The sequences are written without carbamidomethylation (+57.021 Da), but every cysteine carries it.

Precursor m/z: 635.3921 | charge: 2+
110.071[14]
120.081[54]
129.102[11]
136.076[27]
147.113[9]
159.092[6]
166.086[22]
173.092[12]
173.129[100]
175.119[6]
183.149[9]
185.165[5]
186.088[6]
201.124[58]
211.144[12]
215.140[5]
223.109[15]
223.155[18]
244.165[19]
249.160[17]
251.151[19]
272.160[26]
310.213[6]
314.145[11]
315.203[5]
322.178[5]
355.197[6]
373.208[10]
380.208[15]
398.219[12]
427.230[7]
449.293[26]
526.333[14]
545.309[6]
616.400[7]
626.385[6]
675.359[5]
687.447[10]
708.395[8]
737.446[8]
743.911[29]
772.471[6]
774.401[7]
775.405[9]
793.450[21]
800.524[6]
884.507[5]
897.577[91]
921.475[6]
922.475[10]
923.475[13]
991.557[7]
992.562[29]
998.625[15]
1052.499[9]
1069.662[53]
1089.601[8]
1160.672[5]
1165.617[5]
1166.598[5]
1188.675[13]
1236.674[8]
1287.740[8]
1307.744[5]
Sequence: TVATPLASLLGVK, confident, 99%
Elemental formula: C58H104N14O17
Theoretical neutral mass: 1268.7704 Da
Matched intensity: 49%
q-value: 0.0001
Assigned peaks:
129.102: y1-18
147.113: y1
173.092: int(AT)
173.129: a2
183.149: int(PL-28)
201.124: b2
211.144: int(PL)
244.165: a3
272.160: b3
355.197: b4-18
373.208: b4
449.293: y9(2+)
526.333: y11-18(2+)
616.400: y6
626.385: prec-18(2+)
687.447: y7
800.524: y8
897.577: y9
998.625: y10
1069.662: y11

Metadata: Sample organism: Scophthalmus maximus. Proteins were cut into peptides with trypsin. Instrument: Q Exactive HF; fragmentation: HCD.